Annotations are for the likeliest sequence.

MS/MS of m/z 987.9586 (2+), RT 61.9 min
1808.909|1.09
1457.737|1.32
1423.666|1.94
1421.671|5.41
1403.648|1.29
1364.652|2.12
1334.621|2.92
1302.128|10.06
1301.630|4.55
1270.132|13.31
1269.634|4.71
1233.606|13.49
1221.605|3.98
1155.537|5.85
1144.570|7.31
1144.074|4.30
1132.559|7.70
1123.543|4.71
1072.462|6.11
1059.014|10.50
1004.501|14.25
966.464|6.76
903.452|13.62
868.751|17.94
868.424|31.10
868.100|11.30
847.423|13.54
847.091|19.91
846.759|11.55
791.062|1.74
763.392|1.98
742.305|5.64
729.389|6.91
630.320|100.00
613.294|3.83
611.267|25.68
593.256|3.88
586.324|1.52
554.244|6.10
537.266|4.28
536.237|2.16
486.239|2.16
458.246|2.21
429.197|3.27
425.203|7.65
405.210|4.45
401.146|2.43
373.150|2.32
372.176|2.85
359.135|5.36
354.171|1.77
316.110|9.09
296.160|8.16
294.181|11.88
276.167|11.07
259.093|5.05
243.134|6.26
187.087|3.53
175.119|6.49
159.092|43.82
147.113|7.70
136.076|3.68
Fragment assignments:
| m/z | ion |
|---|---|
| 175.119 | y1 +R |
| 276.167 | y2 +T |
| 405.210 | y3 +E |
| 630.320 | y5 +PQ |
| 729.389 | y6 +V |
| 903.452 | y8 +SS |
| 1004.501 | y9 +T |
| 1132.559 | y10 +Q |
| 1233.606 | y11 +T |
| 1364.652 | y12 +M |
| 1421.671 | y13 +G |
| 296.160 | b3 +[-17.0265]-QAL |
| 425.203 | b4 +E |
| 554.244 | b5 +E |
| 611.267 | b6 +G |
| 742.305 | b7 +M |
| 1072.462 | b10 +TQT |
| 613.294 | y5-NH3 |
| 1403.648 | y13-H2O |
| 536.237 | b5-H2O |
| 593.256 | b6-H2O |
| 243.134 | internal-LE |
| 259.093 | internal-EE |
| 372.176 | internal-LEE |
| 429.197 | internal-LEEG |
Best match: [-17.0265]-QALEEGMTQTSSVPQETR (high)
Modifications: cyclisation to pyroglutamate on the N-terminus | Chemical formula: C80H131N23O33S | Precursor mass error: +1.3 ppm | Explained intensity: 48% | Cleavages seen: 13 of 17 | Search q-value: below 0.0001 | Protein match: Histone-lysine N-methyltransferase SETD5 (Setd5, Q5XJV7) | Protein positions: 787-804 | Taxon: Mus musculus | Stretches of unproven order: Q1-L3, P14-Q15

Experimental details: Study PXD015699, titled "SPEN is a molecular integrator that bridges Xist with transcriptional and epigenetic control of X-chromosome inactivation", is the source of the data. Organism(s): Mus musculus. The sample: material: nuclear extract; extract: GFP-trap immunoprecipitate. Enzyme used for proteolysis: trypsin. Instrument: Q Exactive HF-X; fragmentation: HCD.